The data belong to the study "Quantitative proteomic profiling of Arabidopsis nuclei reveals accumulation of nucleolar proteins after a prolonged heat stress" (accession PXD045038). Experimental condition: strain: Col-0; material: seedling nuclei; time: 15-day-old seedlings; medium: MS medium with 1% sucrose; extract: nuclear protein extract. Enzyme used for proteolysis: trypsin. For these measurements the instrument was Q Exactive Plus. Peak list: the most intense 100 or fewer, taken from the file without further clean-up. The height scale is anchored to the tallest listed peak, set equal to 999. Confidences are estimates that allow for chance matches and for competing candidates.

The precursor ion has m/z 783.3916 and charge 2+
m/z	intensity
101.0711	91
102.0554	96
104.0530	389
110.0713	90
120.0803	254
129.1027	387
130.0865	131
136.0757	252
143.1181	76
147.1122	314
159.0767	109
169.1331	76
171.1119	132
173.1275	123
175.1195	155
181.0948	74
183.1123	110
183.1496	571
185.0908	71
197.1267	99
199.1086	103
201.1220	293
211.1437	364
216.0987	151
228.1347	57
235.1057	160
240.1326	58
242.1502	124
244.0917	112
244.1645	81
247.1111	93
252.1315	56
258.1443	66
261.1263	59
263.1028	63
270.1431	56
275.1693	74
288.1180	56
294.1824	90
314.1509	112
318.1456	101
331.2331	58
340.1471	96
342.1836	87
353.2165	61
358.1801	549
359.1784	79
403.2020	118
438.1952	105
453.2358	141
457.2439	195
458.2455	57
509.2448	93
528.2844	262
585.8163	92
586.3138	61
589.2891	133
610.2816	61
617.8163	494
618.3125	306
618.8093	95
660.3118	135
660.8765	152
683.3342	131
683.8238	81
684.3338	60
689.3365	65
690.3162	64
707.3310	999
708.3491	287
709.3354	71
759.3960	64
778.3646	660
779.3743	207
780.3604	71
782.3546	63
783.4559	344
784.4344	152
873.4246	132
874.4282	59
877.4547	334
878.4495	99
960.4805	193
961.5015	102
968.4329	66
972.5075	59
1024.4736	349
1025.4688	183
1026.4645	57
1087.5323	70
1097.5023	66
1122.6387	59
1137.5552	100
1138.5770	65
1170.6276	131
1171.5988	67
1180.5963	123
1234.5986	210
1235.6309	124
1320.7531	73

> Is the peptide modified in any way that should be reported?
Yes, it has oxidation on M6 and dioxidation on M12.

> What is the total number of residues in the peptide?
It has 14 residues.

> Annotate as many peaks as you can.
mz,ion
707.3310,y6
778.3646,y7
358.1801,internal PIM(ox)
617.8163,y11²⁺
104.0530,immonium M
129.1027,y1-H2O
1024.4736,y9
877.4547,y8
147.1122,y1
618.3125,y11²⁺ isotope
201.1220,b2
528.2844,internal PIM(ox)VA
1234.5986,y11
779.3743,y7 isotope
457.2439,internal PIM(ox)V
960.4805,y9-CH4SO
1025.4688,y9 isotope
130.0865,y1-NH3
683.3342,y12²⁺
173.1275,a2
314.1509,b3-H2O
183.1123,b2-H2O
438.1952,y3
318.1456,internal M(ox)VA
1137.5552,y10
618.8093,y11²⁺ 2nd isotope
509.2448,y4
101.0711,immonium Q
342.1836,internal MPI
275.1693,y2
258.1443,y2-NH3
689.3365,b6
690.3162,y6-NH3
610.2816,y5
458.2455,internal PIM(ox)V isotope
1026.4645,y9 2nd isotope
252.1315,internal APT-H2O
270.1431,internal APT

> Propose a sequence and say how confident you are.
ISMPIM(ox)VAPTAM(diox)QK
Confidence: 90%
Other candidates: none

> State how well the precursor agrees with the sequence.
The theoretical value, m/z 783.3904, yields a relative error of +1.5 ppm.

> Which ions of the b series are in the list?
b2 and b6.

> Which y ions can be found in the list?
y1, y2, y3, y4, y5, y6, y7, y8, y9, y10, y11 and y12.